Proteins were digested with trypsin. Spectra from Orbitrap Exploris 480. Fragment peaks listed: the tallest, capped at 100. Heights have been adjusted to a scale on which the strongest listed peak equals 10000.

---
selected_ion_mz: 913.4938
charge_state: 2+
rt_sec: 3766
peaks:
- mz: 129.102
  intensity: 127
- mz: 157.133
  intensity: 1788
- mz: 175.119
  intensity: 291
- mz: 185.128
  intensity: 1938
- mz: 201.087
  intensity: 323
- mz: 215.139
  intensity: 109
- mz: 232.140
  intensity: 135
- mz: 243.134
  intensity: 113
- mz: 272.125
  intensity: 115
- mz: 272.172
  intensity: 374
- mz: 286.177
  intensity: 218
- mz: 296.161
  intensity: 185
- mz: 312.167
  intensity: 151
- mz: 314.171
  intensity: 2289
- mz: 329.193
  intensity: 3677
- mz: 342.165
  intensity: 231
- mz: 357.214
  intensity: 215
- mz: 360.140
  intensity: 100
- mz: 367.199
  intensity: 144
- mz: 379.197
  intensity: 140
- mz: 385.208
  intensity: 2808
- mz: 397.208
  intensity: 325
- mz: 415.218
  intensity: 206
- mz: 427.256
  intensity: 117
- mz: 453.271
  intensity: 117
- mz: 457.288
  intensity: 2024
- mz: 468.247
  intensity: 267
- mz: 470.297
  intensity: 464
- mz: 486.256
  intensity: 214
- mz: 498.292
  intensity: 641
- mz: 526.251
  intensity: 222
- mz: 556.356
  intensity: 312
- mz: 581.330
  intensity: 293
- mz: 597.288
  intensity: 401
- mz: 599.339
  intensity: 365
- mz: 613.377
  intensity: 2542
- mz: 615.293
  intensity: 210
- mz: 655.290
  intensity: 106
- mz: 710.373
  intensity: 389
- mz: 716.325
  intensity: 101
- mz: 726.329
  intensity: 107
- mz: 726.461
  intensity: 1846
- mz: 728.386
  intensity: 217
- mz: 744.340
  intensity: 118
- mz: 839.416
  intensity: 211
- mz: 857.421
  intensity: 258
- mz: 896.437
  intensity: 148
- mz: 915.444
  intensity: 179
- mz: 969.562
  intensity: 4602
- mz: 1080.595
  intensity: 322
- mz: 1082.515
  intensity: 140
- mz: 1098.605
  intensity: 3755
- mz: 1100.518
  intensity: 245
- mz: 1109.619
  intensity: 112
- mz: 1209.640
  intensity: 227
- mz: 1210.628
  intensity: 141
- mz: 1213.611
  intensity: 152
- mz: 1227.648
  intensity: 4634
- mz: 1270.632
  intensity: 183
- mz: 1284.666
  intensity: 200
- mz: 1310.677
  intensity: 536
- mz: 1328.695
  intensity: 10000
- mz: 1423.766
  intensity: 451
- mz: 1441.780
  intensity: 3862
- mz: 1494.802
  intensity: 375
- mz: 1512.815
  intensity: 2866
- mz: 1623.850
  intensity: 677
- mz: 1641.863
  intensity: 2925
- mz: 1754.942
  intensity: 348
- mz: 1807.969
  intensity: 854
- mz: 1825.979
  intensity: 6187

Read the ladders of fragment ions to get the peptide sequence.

Precursor (2+) at m/z 913.4938: neutral mass 1824.973 Da.

y series read C-terminus first; origin at water plus a proton (19.018):
y1 175.119: +156.101 = R
y2 232.140: +57.021 = G
y3 329.193: +97.053 = P
y4 457.288: +128.095 = K
y5 556.356: +99.068 = V
y6 613.377: +57.021 = G
y7 726.461: +113.084 = L/I
y9 969.562: +243.101 = a mass that would fit D + Q, or E + N, or G + W
y10 1098.605: +129.043 = E
y11 1227.648: +129.043 = E
y12 1328.695: +101.047 = T
y13 1441.780: +113.085 = L/I
y14 1512.815: +71.035 = A
y15 1641.863: +129.048 = E
y16 1754.942: +113.079 = L/I
Taking the last y ion from MH+ leaves 71.04 = A

b series, N-terminal end first, starting from the mass of a proton (1.007):
b2 185.128: +184.121 = a mass that would fit A + L/I
b3 314.171: +129.043 = E
b4 385.208: +71.037 = A
b5 498.292: +113.084 = L/I
b6 599.339: +101.047 = T
b7 728.386: +129.047 = E
b8 857.421: +129.035 = E
b10 1100.518: +243.097 = a mass that would fit D + Q, or E + N, or G + W
b11 1213.611: +113.093 = L/I
b12 1270.632: +57.021 = G

That gives ALEALTEE(243.097 Da)LGVKPGR; these steps do not settle the rest. L is written for L/I.

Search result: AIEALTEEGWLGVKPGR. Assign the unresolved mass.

243.097: GW, 243.101 by calculation
Its calculated mass is 1824.973 Da, and the precursor gives 1824.973.

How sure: secure, 99%
Annotated peaks:
175.119 → y1 +R
232.140 → y2 +G
329.193 → y3 +P
457.288 → y4 +K
556.356 → y5 +V
613.377 → y6 +G
726.461 → y7 +L
969.562 → y9 +GW
1098.605 → y10 +E
1227.648 → y11 +E
1328.695 → y12 +T
1441.780 → y13 +L
1512.815 → y14 +A
1641.863 → y15 +E
1754.942 → y16 +I
185.128 → b2 +AI
314.171 → b3 +E
385.208 → b4 +A
498.292 → b5 +L
599.339 → b6 +T
728.386 → b7 +E
857.421 → b8 +E
1100.518 → b10 +GW
1213.611 → b11 +L
1270.632 → b12 +G
312.167 → y3-NH3
1080.595 → y10-H2O
1209.640 → y11-H2O
1210.628 → y11-NH3
1310.677 → y12-H2O
1423.766 → y13-H2O
1494.802 → y14-H2O
1623.850 → y15-H2O
296.161 → b3-H2O
367.199 → b4-H2O
581.330 → b6-H2O
710.373 → b7-H2O
839.416 → b8-H2O
896.437 → b9-H2O
1082.515 → b10-H2O
157.133 → a2
286.177 → a3
357.214 → a4
470.297 → a5
1825.979 → parent
201.087 → EA internal
215.139 → LT internal
243.134 → IE internal
360.140 → TEE internal
415.218 → EALT internal
427.256 → IEAL internal